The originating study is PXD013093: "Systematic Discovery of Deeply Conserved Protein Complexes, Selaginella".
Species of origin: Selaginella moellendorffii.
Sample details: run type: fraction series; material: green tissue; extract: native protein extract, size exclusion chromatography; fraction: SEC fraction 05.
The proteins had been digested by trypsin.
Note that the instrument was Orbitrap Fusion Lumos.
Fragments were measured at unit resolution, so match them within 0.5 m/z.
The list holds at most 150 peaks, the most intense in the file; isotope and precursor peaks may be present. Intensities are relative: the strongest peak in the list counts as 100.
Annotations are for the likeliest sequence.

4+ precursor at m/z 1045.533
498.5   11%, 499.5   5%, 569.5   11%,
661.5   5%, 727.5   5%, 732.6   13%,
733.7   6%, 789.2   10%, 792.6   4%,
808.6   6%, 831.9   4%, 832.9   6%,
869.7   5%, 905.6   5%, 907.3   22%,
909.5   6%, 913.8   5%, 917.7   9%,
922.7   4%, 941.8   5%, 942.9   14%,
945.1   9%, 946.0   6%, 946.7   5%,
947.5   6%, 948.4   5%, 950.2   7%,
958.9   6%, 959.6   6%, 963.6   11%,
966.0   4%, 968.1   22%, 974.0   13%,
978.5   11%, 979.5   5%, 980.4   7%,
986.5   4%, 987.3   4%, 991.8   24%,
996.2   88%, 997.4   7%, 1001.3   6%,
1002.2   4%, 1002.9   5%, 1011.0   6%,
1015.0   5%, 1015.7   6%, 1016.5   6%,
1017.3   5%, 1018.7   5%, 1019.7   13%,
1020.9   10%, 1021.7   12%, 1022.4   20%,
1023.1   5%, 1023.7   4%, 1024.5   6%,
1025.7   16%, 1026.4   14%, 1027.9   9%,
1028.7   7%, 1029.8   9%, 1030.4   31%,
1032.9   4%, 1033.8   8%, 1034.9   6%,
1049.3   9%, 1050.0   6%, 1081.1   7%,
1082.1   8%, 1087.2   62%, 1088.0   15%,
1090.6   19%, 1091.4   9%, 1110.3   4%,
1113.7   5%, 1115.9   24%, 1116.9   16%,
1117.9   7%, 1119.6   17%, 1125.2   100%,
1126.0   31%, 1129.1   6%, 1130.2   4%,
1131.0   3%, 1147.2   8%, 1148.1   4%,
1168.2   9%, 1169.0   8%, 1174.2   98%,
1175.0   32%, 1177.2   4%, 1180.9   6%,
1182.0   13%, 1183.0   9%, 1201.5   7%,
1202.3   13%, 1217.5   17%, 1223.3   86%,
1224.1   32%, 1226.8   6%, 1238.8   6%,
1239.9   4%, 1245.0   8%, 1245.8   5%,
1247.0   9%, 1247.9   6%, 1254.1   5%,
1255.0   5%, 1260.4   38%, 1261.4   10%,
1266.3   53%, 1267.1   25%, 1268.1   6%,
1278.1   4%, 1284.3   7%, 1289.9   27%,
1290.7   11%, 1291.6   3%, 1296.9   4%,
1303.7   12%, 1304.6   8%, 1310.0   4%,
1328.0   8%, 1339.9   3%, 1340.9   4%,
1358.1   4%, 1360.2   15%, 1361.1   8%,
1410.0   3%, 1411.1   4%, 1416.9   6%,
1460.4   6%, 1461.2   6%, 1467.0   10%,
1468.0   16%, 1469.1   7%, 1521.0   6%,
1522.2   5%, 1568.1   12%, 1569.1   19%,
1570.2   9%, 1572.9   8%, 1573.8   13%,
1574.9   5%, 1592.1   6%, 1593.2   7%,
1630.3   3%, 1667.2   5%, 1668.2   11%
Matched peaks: y10 1018.7, y20++ 978.5, y21++ 1021.7, y25++ 1247.0, y26++ 1303.7, y27++ 1360.2, b29+++ 1022.4
Ranking: {"AELAEM(ox)FNNPQSILLEALHSAGYSGPIGHPLLASESALSK": "90%"}
Modifications: oxidation on M6
Theoretical neutral mass: 4178.0994 Da
Intensity explained: 5%